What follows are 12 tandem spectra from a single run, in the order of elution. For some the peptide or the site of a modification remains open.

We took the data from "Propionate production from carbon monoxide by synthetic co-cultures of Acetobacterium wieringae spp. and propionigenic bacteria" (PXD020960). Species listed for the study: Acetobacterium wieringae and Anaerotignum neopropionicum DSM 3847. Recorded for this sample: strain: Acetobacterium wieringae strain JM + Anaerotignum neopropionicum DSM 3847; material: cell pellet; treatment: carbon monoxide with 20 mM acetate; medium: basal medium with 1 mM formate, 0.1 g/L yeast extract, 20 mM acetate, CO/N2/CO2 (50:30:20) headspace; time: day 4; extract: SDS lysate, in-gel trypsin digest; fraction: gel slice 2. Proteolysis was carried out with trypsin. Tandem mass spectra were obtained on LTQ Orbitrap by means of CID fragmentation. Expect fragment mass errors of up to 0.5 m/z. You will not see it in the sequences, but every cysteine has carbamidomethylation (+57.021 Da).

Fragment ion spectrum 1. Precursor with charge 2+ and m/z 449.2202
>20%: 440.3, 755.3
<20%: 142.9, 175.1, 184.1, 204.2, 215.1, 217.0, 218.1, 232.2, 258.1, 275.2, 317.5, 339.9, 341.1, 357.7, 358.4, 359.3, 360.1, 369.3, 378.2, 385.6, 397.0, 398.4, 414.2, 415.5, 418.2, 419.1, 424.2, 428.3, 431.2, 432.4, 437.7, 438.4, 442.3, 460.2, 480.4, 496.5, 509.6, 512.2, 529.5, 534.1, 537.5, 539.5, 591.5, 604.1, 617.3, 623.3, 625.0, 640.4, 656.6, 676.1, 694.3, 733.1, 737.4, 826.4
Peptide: AADTTYAGK
Confidence in the match: very strong, 99%
Fragment assignments: 204.2 (y2) | 275.2 (y3) | 438.4 (y4) | 539.5 (y5) | 640.4 (y6) | 755.3 (y7) | 826.4 (y8) | 142.9 (b2) | 258.1 (b3) | 359.3 (b4) | 460.2 (b5) | 694.3 (b7) | 737.4 (y7-H2O) | 369.3 (y7-H2O^2+) | 442.3 (b5-H2O) | 440.3 (prec-H2O^2+) | 360.1 (b4 isotope)

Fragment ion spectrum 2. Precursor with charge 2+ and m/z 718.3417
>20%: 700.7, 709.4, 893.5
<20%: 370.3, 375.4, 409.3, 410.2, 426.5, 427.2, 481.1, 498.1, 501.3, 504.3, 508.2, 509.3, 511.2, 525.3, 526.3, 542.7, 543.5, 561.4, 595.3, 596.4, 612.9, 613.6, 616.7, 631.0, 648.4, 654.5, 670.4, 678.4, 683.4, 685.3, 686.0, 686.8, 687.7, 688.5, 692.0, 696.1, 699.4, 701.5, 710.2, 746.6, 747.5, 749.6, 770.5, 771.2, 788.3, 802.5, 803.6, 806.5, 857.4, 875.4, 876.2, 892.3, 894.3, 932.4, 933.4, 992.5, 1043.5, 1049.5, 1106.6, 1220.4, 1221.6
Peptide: QSNGGVSGTSGESLR
Confidence in the match: very strong, 99%
Fragment assignments: 504.3 (y4) | 561.4 (y5) | 648.4 (y6) | 749.6 (y7) | 806.5 (y8) | 893.5 (y9) | 992.5 (y10) | 1049.5 (y11) | 1106.6 (y12) | 654.5 (y14^2+) | 427.2 (b5-NH3) | 526.3 (b6-NH3) | 670.4 (b8-NH3) | 771.2 (b9-NH3) | 1043.5 (b12-H2O) | 709.4 (prec-H2O^2+)

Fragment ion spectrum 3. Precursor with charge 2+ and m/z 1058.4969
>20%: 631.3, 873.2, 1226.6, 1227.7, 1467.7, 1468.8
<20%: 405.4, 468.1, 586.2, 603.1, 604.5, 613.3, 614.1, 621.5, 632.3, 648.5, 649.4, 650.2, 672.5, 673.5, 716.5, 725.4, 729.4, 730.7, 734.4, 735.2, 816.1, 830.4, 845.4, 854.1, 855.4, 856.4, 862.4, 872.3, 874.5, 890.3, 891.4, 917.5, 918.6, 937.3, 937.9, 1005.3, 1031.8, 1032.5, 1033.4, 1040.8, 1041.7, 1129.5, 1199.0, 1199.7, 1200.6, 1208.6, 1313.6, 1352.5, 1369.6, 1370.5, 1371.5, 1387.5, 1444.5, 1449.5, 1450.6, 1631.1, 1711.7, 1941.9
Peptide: EIENYPGSPPDSTGPGLTER
Confidence in the match: very strong, 99%
Fragment assignments: 405.4 (y3) | 672.5 (y6) | 729.4 (y7) | 830.4 (y8) | 917.5 (y9) | 1032.5 (y10) | 1129.5 (y11) | 1226.6 (y12) | 614.1 (y12^2+) | 1313.6 (y13) | 1467.7 (y15) | 734.4 (y15^2+) | 816.1 (y16^2+) | 649.4 (b5) | 890.3 (b8) | 1387.5 (b13) | 1444.5 (b14) | 1711.7 (b17) | 1941.9 (b19) | 1208.6 (y12-H2O) | 725.4 (y15-H2O^2+) | 468.1 (b4-H2O) | 631.3 (b5-H2O) | 872.3 (b8-H2O) | 1369.6 (b13-H2O) | 621.5 (a5) | 873.2 (b8-NH3 or y17^2+) | 650.2 (b5 isotope) | 673.5 (y6 isotope) | 891.4 (b8 isotope) | 918.6 (y9 isotope) | 1033.4 (y10 isotope) | 1227.7 (y12 isotope) | 1468.8 (y15 isotope)

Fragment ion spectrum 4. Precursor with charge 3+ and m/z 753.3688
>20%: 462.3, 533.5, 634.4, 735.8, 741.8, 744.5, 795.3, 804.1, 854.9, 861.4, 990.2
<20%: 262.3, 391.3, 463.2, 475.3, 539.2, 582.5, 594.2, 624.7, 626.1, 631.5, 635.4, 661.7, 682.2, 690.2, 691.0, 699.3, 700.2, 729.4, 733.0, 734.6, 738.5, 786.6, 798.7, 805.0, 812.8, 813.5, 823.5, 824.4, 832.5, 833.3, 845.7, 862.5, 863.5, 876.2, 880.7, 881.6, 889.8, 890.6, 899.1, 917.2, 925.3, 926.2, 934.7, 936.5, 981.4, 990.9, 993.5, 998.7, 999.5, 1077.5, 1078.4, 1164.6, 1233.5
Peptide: LEHTINN(+0.98)LGTSSENLTAAESR
Confidence in the match: weak, 60%
Runners-up: LEHTIN(+0.98)NLGTSSENLTAAESR (very weak, 35%)
Fragment assignments, taking the likeliest candidate: 262.3 (y2) | 391.3 (y3) | 462.3 (y4) | 533.5 (y5) | 634.4 (y6) | 861.4 (y8) | 1077.5 (y10) | 1164.6 (y11) | 833.3 (y16^2+) | 889.8 (y17^2+) | 594.2 (b5) | 823.5 (b7) | 936.5 (b8) | 993.5 (b9) | 699.3 (b13^2+) | 863.5 (b16^2+) | 899.1 (b17^2+) | 934.7 (b18^2+) | 729.4 (y7-H2O) | 582.5 (b11-H2O^2+) | 626.1 (b12-H2O^2+) | 804.1 (b15-H2O^2+) | 990.2 (b19-H2O^2+) | 635.4 (y6 isotope) | 862.5 (y8 isotope) | 1078.4 (y10 isotope)

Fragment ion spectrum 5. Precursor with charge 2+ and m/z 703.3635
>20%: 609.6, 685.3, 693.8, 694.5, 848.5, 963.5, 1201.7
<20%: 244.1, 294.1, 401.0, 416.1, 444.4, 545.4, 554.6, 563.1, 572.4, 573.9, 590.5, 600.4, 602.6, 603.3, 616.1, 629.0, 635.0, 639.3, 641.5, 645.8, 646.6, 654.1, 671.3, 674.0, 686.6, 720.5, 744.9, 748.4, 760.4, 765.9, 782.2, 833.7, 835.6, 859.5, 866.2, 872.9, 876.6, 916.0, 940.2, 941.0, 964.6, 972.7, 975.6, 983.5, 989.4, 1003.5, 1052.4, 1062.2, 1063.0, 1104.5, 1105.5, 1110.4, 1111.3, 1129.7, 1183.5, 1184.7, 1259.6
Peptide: ENVVDYLRPDGK selected as M+1
Confidence in the match: very strong, 99%
Fragment assignments: 416.1 (y4) | 572.4 (y5) | 685.3 (y6) | 848.5 (y7) | 963.5 (y8) | 244.1 (b2) | 989.4 (b8) | 1201.7 (b10) | 1183.5 (b10-H2O) | 693.8 (prec-H2O^2+) | 964.6 (y8 isotope)

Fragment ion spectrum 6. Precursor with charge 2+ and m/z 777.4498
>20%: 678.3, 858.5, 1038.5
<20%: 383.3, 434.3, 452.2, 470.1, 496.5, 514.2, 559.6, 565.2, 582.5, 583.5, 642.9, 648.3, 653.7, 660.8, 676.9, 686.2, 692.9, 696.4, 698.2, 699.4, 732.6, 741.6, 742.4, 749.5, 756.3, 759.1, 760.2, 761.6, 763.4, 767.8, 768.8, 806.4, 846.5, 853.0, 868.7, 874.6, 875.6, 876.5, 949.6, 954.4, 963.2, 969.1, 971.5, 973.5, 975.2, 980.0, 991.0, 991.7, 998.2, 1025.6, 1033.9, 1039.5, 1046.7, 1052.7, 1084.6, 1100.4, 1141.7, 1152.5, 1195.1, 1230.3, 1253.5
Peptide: LLSVGLIPENEITR
Confidence in the match: strong, 90%
Fragment assignments: 761.6 (y6) | 858.5 (y7) | 971.5 (y8) | 1084.6 (y9) | 1141.7 (y10) | 583.5 (b6) | 696.4 (b7) | 452.2 (b5-H2O) | 565.2 (b6-H2O) | 678.3 (b7-H2O)

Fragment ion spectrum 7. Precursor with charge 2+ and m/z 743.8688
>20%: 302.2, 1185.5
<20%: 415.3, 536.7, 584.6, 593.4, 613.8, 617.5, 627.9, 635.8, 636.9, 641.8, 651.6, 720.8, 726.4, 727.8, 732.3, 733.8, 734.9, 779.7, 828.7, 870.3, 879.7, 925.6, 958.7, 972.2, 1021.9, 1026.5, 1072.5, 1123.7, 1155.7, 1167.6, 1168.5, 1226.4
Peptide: IFAERDPENLPW
Confidence in the match: very strong, 99%
Fragment assignments: 302.2 (y2) | 415.3 (y3) | 1226.4 (y10) | 617.5 (b5) | 732.3 (b6) | 958.7 (b8) | 1072.5 (b9) | 1185.5 (b10) | 593.4 (b10^2+) | 641.8 (b11^2+) | 1168.5 (b10-NH3) | 734.9 (prec-H2O^2+)

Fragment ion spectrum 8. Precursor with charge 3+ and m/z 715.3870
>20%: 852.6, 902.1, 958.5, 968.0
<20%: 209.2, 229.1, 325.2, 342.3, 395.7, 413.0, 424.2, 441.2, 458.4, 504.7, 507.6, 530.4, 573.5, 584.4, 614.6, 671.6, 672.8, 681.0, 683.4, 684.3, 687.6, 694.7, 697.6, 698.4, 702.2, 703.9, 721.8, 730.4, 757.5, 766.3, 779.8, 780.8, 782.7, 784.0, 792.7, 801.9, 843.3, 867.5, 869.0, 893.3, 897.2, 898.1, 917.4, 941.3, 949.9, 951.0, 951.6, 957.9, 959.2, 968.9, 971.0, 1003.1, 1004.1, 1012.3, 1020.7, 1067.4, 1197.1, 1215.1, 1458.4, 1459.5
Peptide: HATVFKPFMDADVVINLPK selected as M+2
Confidence in the match: very strong, 99%
Fragment assignments: 584.4 (y5) | 683.4 (y6) | 342.3 (y6^2+) | 782.7 (y7) | 867.5 (y15^2+) | 968.0 (y17^2+) | 1003.1 (y18^2+) | 209.2 (b2) | 530.4 (b9^2+) | 681.0 (b12^2+) | 958.5 (y17-H2O^2+)

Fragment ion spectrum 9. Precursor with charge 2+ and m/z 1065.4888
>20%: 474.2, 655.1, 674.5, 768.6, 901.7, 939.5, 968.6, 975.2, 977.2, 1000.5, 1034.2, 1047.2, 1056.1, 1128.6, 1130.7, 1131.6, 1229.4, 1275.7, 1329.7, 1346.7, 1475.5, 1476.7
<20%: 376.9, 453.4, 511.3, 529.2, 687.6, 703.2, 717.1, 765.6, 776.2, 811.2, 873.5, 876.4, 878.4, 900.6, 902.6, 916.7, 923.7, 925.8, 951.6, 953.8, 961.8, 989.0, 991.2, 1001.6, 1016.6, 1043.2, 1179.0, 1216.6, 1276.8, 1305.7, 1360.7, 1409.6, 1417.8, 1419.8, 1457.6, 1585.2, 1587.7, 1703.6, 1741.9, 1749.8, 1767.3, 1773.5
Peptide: GKDGLSDEVVAGFAECIEAY
Confidence in the match: strong, 90%
Fragment assignments: 655.1 (y5) | 1130.7 (y10) | 1229.4 (y11) | 1457.6 (y13) | 901.7 (b9) | 1000.5 (b10) | 1128.6 (b12) | 1275.7 (b13) | 1346.7 (b14) | 1475.5 (b15) | 975.2 (b19^2+) | 453.4 (b5-H2O) | 1329.7 (b14-NH3) | 873.5 (a9) | 1056.1 (prec-H2O^2+) | 902.6 (b9 isotope) | 1001.6 (b10 isotope) | 1131.6 (y10 isotope) | 1276.8 (b13 isotope)

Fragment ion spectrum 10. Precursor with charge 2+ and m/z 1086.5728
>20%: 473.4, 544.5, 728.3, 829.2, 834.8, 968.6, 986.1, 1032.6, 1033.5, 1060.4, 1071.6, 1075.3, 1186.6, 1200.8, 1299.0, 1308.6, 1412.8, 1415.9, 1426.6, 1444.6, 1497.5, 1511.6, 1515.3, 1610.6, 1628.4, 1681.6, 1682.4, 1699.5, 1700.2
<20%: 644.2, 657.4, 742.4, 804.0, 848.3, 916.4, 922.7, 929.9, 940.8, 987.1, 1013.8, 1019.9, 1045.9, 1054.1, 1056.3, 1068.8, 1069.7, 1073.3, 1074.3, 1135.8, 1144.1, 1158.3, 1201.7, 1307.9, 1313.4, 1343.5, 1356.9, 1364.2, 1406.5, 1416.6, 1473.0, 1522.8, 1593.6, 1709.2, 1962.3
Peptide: GGM(+15.99)NDGIVLLDELTALAPGTAK
Confidence in the match: strong, 90%
Fragment assignments: 473.4 (y5) | 544.5 (y6) | 657.4 (y7) | 728.3 (y8) | 829.2 (y9) | 1071.6 (y11) | 1186.6 (y12) | 1412.8 (y14) | 1511.6 (y15) | 1681.6 (y17) | 1343.5 (b13) | 1444.6 (b14) | 1699.5 (b17) | 644.2 (b7-NH3) | 1426.6 (b14-H2O) | 1610.6 (b16-H2O) | 1416.6 (a14)

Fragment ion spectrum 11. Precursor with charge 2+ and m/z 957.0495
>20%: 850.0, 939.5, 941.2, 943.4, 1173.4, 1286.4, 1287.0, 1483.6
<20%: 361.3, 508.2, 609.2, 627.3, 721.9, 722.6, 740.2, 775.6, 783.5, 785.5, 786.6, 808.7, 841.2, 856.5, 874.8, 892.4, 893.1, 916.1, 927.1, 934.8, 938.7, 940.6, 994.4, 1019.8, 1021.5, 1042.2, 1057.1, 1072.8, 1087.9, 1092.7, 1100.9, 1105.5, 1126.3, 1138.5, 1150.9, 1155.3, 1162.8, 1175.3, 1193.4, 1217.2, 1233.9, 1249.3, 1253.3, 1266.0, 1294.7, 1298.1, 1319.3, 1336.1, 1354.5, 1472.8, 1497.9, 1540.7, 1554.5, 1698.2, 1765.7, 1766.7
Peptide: TLPESVITESALIEGLLK
Confidence in the match: very strong, 99%
Fragment assignments: 785.5 (y7) | 856.5 (y8) | 943.4 (y9) | 1173.4 (y11) | 1286.4 (y12) | 1472.8 (y14) | 850.0 (y16^2+) | 627.3 (b6) | 740.2 (b7) | 841.2 (b8) | 1057.1 (b10) | 1354.5 (b13) | 1483.6 (b14) | 1540.7 (b15) | 1766.7 (b17) | 609.2 (b6-H2O) | 786.6 (y7 isotope)

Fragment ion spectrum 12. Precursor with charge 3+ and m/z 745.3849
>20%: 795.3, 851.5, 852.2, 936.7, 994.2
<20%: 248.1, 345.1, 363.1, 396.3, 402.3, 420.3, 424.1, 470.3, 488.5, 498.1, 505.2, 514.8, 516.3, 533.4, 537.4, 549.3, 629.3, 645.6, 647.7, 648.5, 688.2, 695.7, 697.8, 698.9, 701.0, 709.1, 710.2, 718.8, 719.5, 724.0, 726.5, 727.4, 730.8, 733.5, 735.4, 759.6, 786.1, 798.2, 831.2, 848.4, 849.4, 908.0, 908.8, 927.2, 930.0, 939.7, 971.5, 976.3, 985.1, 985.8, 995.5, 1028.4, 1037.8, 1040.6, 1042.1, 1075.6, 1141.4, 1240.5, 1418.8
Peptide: CSN(+0.98)GIIAVETIVKEAVECIK
Confidence in the match: very strong, 99%
Fragment assignments: 420.3 (y3) | 549.3 (y4) | 719.5 (y6) | 848.4 (y7) | 1075.6 (y9) | 645.6 (y11^2+) | 1418.8 (y12) | 759.6 (y13^2+) | 795.3 (y14^2+) | 851.5 (y15^2+) | 936.7 (y17^2+) | 994.2 (y18^2+) | 1037.8 (y19^2+) | 248.1 (b2) | 363.1 (b3) | 533.4 (b5) | 345.1 (b3-H2O) | 629.3 (b6-NH3) | 908.0 (y16^2+ or b17^2+) | 849.4 (y7 isotope)